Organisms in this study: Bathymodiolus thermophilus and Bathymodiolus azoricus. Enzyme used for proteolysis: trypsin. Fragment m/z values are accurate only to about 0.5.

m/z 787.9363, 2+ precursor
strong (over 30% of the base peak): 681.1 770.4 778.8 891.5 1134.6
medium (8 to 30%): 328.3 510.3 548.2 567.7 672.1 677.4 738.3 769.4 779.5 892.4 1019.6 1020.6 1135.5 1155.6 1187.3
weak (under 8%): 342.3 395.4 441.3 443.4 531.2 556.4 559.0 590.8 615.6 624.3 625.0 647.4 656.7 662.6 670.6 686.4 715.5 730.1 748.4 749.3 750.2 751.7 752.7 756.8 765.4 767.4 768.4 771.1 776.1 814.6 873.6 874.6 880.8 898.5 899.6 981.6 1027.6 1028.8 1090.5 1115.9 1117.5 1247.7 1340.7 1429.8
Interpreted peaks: 548.2 is y5; 677.4 is y6; 891.5 is y8; 1019.6 is y9; 510.3 is y9++; 1134.6 is y10; 567.7 is y10++; 1247.7 is y11; 624.3 is y11++; 681.1 is y12++; 738.3 is y13++; 328.3 is b3; 441.3 is b4; 556.4 is b5; 898.5 is b8; 1027.6 is b9; 1155.6 is b10; 531.2 is y5-NH3; 873.6 is y8-H2O; 1117.5 is y10-NH3; 672.1 is y12-H2O++; 767.4 is b7-H2O; 1340.7 is b12-NH3; 778.8 is prec-H2O++; 892.4 is y8 isotope; 1020.6 is y9 isotope; 1135.5 is y10 isotope
Putative peptide: VDLIDKTLEQTTAK
Confidence: 99%
Chemical formula: C68H119N17O25
Monoisotopic mass: 1573.8563 Da
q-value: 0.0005